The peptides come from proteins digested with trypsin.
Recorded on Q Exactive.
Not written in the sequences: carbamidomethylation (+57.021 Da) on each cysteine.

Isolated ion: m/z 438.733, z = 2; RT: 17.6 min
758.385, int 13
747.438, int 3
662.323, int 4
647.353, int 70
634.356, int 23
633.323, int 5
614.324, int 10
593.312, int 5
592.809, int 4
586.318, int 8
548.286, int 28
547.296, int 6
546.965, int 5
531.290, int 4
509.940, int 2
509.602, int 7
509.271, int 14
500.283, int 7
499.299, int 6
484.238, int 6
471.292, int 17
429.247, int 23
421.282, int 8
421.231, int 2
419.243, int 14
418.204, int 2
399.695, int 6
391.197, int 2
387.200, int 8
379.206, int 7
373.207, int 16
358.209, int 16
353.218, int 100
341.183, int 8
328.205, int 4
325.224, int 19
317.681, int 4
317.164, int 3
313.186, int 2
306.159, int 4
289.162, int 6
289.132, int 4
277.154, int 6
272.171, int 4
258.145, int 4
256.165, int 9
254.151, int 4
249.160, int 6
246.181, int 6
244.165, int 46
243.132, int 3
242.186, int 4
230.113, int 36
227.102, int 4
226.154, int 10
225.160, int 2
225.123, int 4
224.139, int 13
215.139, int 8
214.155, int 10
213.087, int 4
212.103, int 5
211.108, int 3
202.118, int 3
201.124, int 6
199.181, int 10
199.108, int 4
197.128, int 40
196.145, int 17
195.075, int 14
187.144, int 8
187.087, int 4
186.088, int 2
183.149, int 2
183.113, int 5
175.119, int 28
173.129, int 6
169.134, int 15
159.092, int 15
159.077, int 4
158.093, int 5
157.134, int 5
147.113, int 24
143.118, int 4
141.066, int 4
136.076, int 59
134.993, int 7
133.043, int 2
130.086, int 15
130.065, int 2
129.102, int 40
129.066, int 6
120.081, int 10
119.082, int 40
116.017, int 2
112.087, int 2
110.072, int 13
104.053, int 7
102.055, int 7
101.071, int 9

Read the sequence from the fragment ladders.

Given a precursor m/z of 438.733 and a charge of 2+, the neutral mass equals 875.451 Da.

With water plus a proton (19.018) as the starting point, the y ladder from the C-terminus reads:
y1 175.119: +156.101 = R
y2 306.159: +131.040 = M
y3 419.243: +113.084 = L/I
y4 548.286: +129.043 = E
y5 647.353: +99.067 = V
Gap between the last y ion and the whole peptide (MH+): 229.11 = tentatively Q + T, order unknown

What the steps support is <gap 229.11>VELMR; they leave the rest open. L = Leu or Ile.

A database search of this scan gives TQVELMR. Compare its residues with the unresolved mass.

Gap 229.11 -> TQ (229.106)
The whole peptide comes to 875.453 Da, against 875.451 measured.

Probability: 99%
Peaks accounted for: y1 at 175.119 | y2 at 306.159 | y3 at 419.243 | y4 at 548.286 | y5 at 647.353 | b2 at 230.113 | y1-17 at 158.093 | y2-17 at 289.132 | y6-17 at 758.385 | y6-18^2 at 379.206 | b2-18 at 212.103 | b2-17 at 213.087 | a2 at 202.118 | immonium Q at 101.071 | immonium E at 102.055 | immonium M at 104.053 | immonium R-17 at 112.087
Likely also present: QLYLNPK (2+), giving y1 at 147.113 | y2 at 244.165 | y3 at 358.209 | y4 at 471.292 | y5 at 634.356 | y6 at 747.438